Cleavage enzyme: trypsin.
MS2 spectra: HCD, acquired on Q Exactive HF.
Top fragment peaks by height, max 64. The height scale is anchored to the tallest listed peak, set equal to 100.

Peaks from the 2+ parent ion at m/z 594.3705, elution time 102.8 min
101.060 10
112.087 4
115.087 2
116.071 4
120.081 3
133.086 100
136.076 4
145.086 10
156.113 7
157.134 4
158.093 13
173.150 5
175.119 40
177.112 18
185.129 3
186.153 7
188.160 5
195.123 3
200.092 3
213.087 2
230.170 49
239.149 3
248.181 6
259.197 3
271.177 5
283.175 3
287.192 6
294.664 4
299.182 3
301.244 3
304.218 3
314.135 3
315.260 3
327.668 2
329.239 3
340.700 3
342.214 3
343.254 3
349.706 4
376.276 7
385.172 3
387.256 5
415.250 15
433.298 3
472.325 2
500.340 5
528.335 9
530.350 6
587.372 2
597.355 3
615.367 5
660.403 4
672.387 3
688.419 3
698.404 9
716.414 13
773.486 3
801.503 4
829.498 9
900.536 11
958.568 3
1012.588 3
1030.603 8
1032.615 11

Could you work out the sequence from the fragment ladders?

Taking the precursor at m/z 594.3705 with its charge of 2+, we get a neutral mass of 1186.726 Da.

The y-ion series, read from the C-terminus, with a start of 19.018 (water plus a proton):
y1 175.119: +156.101 = R
y(n) 472.325: +297.206 = a gap of unknown composition
y(n) 660.403: +188.078 = a mass that would fit G + M, or S + T
y(n) 773.486: +113.083 = L/I
Whole peptide (MH+) minus the last y ion: 414.25 = a mass that would fit A + N, or G + Q, after taking off the terminal +229.16

The b series is read from the N-terminus and starts from a proton (1.007):
b1 287.192: +286.185 = G with the terminal +229.16
b2 415.250: +128.058 = Q
b3 528.335: +113.085 = L/I
b4 615.367: +87.032 = S
b5 716.414: +101.047 = T
b6 829.498: +113.084 = L/I
b7 900.536: +71.038 = A
Gap between the last b ion and the whole peptide (MH+, less water): 269.19 = a mass that would fit L/I + R

Joining the ladders at b 900.536 and y 175.119: 113.09 = L/I

The matched peptide reads [+229.1629]-GQLSTLALR and has a calculated mass of 1186.724 Da. The masses do not tell L from I, so that choice is not read from the ladders.

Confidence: almost certain, 99%
Marked peaks: 175.119: y1 | 472.325: y4 | 660.403: y6 | 773.486: y7 | 287.192: b1 | 415.250: b2 | 528.335: b3 | 615.367: b4 | 716.414: b5 | 829.498: b6 | 900.536: b7 | 158.093: y1-NH3 | 271.177: y2-NH3 | 342.214: y3-NH3 | 597.355: b4-H2O | 698.404: b5-H2O | 259.197: a1 | 387.256: a2 | 500.340: a3 | 587.372: a4 | 688.419: a5 | 801.503: a6 | 112.087: imm(R-NH3) | 230.170: whole tag